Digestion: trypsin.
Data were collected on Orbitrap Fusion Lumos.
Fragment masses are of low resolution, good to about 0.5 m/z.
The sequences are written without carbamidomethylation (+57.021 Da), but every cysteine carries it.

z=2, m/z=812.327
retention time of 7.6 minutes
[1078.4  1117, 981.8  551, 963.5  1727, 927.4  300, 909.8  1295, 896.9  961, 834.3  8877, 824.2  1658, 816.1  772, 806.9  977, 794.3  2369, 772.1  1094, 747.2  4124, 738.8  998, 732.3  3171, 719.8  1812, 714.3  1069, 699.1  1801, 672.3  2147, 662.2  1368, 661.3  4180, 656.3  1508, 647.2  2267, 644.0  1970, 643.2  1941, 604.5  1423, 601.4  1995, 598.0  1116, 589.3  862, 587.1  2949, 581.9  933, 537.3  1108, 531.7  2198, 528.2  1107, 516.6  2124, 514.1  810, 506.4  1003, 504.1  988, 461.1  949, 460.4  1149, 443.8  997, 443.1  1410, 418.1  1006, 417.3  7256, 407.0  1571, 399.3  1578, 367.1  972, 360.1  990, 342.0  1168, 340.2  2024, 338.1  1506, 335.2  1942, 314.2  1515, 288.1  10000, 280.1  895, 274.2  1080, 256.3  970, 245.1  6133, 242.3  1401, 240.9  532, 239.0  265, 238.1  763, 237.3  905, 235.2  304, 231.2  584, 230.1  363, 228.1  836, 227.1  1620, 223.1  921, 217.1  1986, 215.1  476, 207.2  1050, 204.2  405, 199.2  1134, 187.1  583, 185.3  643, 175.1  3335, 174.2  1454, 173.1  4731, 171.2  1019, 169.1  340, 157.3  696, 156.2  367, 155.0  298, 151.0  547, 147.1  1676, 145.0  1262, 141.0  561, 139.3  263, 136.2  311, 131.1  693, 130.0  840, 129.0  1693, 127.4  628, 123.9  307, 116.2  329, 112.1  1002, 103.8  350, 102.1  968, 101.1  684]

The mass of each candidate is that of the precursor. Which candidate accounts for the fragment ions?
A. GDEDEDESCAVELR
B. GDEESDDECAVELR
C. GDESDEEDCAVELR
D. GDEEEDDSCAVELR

Which one? A, GDEDEDESCAVELR. Matches among the b and y ions: 12 for A, 8 for B, 9 for C and 10 for D.

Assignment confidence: 0.99
Fragment matches: y2 (288.1); y7 (834.3); y3 or b4 (417.3); b2 (173.1); b6 (661.3); y6 (747.2); y1 (175.1); b6-18 (643.2); y8 (963.5); b4-18 or y3-18 (399.3); y10^2+ (604.5); b6 13C (662.2); a2 (145.0); y9 (1078.4); b5-18 (528.2); a3 (274.2); b2-18 (155.0)